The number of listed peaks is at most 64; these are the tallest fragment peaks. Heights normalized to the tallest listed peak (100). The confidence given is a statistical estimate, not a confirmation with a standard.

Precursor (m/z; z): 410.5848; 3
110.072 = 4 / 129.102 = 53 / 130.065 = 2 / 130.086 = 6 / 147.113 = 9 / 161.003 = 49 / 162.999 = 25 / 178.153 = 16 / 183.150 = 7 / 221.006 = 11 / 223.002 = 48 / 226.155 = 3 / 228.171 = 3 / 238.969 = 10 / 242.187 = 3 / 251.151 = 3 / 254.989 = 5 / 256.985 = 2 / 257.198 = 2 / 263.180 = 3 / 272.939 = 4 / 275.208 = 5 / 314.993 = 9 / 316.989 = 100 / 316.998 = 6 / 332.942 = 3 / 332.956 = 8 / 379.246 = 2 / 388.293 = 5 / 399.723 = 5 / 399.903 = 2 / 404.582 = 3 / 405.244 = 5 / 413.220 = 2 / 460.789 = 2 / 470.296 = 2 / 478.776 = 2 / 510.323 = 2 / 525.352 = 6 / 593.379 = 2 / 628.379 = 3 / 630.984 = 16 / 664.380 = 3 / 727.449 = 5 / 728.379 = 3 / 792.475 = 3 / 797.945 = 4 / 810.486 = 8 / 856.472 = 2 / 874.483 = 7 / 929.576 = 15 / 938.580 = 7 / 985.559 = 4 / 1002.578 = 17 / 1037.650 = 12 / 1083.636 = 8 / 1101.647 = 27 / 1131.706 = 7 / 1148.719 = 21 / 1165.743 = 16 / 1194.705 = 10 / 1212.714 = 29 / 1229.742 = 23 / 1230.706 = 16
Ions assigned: y1+ = 147.113, y2+ = 275.208, y3+ = 388.293, y4+ = 525.352, y4++ = 263.180, y6+ = 727.449, y7+ = 874.483, y8+ = 1002.578, y9+ = 1101.647, b2+ = 228.171, b9+ = 1083.636, y1-H2O+ = 129.102, y1-NH3+ = 130.086, y2-H2O+ = 257.198, y7-CH4SO+ = 810.486, y7-H2O+ = 856.472, y8-CH4SO+ = 938.580, y8-NH3+ = 985.559, y9-CH4SO+ = 1037.650, b7-NH3++ = 413.220, parent-H2O+++ = 404.582, parent+ = 1229.742, immonium H = 110.072
Top candidate: KVKM(ox)TTHLKK (near certain)
Elemental formula: C54H100N16O14S
Bond coverage: 8 of 9
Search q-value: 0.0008
Source protein: Small ubiquitin-related modifier 1 (SUMO1, P63165)
Protein positions: 37-46
Taxon: Homo sapiens
Precursor neutral mass: 1228.733 Da
Order not shown by the fragments: none

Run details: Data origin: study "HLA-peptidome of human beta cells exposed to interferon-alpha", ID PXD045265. Species sampled: Homo sapiens. Sample details: strain: ECN90 beta-cell line; material: pancreatic beta cells; treatment: interferon-alpha; fraction: even HPLC fractions pool. Digestion: none; peptides measured without protease treatment. Note that the instrument was Q Exactive HF.